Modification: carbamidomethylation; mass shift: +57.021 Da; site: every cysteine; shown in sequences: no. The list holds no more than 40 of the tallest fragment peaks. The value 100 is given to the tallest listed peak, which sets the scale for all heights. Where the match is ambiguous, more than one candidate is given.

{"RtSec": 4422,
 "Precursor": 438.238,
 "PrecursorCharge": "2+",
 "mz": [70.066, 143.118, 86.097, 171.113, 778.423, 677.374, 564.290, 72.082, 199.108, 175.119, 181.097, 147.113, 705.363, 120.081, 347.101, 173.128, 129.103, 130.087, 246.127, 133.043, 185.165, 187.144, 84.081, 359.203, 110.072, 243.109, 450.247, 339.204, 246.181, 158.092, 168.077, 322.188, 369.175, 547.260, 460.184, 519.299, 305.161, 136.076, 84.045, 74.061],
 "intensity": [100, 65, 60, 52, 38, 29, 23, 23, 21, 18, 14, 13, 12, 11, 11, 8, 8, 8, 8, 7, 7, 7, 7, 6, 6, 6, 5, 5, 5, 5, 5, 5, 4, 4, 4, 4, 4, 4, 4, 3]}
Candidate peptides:
#1 GLADCLVK (very likely, 95%)
Backbone bonds with an ion: 4 of 7
Precursor neutral mass: 874.461 Da
Residues the ladder does not order: G1-L2, A3-D4, C5-L6
Ions assigned: 143.118 [a2], 86.097 [Imm-L/I], 171.113 [b2], 72.082 [Imm-V], 147.113 [y1], 705.363 [y6], 347.101 [internal ADC], 129.103 [y1-18], 130.087 [y1-17], 133.043 [Imm-C(cam)], 84.081 [Imm-K-17], 246.181 [y2], 460.184 [internal LADC], 519.299 [y4]

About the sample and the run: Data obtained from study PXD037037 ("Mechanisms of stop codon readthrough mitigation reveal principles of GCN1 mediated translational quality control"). The study covers Caenorhabditis elegans and Homo sapiens. The protease used was trypsin. Data were collected with HCD fragmentation on Q Exactive HF.